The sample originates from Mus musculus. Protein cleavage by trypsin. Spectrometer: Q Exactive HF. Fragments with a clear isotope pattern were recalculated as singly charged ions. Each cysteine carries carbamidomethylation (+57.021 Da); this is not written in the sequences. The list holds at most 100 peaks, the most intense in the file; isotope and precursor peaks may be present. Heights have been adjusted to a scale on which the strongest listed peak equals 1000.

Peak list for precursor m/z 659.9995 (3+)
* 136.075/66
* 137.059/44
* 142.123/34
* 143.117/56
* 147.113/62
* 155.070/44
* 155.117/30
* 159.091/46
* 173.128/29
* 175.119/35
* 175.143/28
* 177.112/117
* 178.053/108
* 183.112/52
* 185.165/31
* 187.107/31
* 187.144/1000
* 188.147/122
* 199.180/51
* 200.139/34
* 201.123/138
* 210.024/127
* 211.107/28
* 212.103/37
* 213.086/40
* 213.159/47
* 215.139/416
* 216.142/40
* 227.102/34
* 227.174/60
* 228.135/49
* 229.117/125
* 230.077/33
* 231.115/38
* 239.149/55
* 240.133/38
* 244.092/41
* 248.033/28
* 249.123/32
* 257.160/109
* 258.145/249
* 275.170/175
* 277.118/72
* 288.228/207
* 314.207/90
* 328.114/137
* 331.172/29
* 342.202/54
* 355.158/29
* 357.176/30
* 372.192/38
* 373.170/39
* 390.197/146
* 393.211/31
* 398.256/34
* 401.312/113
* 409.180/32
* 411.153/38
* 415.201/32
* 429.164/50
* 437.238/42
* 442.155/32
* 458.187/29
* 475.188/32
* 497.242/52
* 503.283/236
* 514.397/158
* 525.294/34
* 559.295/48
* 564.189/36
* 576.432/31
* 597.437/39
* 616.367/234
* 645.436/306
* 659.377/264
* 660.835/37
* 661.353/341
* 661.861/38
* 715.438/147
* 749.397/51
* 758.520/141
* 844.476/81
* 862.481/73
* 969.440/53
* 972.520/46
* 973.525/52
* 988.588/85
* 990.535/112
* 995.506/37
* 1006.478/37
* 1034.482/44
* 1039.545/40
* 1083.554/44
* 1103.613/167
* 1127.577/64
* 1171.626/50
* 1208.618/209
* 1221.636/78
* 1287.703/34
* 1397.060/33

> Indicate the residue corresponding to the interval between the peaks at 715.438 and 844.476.
Measured gap 129.038 versus residue mass 129.043: a match to glutamate (E).

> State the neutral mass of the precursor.
The m/z less the proton mass (1.00728), all multiplied by 3, is 1976.977 Da.

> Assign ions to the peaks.
| m/z | ion |
|---|---|
| 147.113 | y1 +K |
| 275.170 | y2 +Q |
| 390.197 | y3 +D |
| 503.283 | y4 +I |
| 616.367 | y5 +L |
| 715.438 | y6 +V |
| 844.476 | y7 +E |
| 215.139 | b2 +TL |
| 314.207 | b3 +V |
| 559.295 | b5 +MN |
| 257.160 | y2-H2O |
| 258.145 | y2-NH3 |
| 372.192 | y3-H2O |
| 373.170 | y3-NH3 |
| 973.525 | y8-H2O |
| 969.440 | b9-H2O |
| 187.144 | a2 |
| 328.114 | PDD internal |
| 342.202 | EVL internal |
| 357.176 | IDQ internal |
| 429.164 | PDDT internal |
| 442.155 | NPDD internal |
| 188.147 | a2 13C |
| 216.142 | b2 13C |

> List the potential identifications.
TLVMNPDDTFEVLIDQK [very high, 99%]

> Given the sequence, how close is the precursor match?
The calculated value is m/z 659.9994, and the resulting error is +0.1 ppm.

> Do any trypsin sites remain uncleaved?
Zero.

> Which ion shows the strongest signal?
m/z 187.144 is identified as a2, representing the first 2 residues (TL), charge 1+, minus CO.

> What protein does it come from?
Calmegin (Clgn, P52194), residues 230 to 246.